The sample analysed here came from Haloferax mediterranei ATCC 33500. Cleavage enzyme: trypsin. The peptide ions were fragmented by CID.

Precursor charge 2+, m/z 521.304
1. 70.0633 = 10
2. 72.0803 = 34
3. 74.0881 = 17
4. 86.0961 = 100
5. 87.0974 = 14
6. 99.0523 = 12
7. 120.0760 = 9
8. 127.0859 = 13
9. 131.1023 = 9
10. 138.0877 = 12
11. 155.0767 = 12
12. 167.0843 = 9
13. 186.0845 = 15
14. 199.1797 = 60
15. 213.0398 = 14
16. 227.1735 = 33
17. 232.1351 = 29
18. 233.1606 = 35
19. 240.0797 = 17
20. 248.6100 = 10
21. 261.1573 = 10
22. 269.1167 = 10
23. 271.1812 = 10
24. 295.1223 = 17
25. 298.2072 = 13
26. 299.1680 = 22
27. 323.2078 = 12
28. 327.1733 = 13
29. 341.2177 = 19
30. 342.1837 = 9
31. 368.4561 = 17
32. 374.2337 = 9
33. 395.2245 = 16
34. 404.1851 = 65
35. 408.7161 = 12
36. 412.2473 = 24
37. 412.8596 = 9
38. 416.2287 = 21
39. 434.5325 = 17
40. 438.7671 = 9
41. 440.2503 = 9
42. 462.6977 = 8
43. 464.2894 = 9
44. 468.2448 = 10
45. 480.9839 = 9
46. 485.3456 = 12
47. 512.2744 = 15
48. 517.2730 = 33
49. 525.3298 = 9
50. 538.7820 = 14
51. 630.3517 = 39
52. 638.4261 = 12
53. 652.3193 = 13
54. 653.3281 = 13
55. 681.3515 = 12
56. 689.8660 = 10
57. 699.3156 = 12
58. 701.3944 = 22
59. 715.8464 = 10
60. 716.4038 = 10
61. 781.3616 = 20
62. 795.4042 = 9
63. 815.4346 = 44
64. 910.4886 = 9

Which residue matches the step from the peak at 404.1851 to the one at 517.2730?
That is a gap of 113.0879, so it matches leucine or isoleucine (L/I) (residue mass 113.0841).

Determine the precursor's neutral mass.
The neutral mass is 1040.593 Da, from (m/z − 1.00728) × 2.

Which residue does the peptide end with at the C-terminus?
Arginine, written R.

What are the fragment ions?
y2 +GR	232.1351
y4 +GD	404.1851
y5 +L	517.2730
y6 +L	630.3517
y7 +A	701.3944
y8 +N	815.4346
b2 +LI	227.1735
b3 +N	341.2177
b4 +A	412.2473
b5 +L	525.3298
b6 +L	638.4261
y9-H2O	910.4886
b3-H2O	323.2078
b4-NH3	395.2245
a2	199.1797
int NA	186.0845
int INA	299.1680
imm(L/I)	86.0961

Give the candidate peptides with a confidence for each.
LINALLGDGR
ID confidence: secure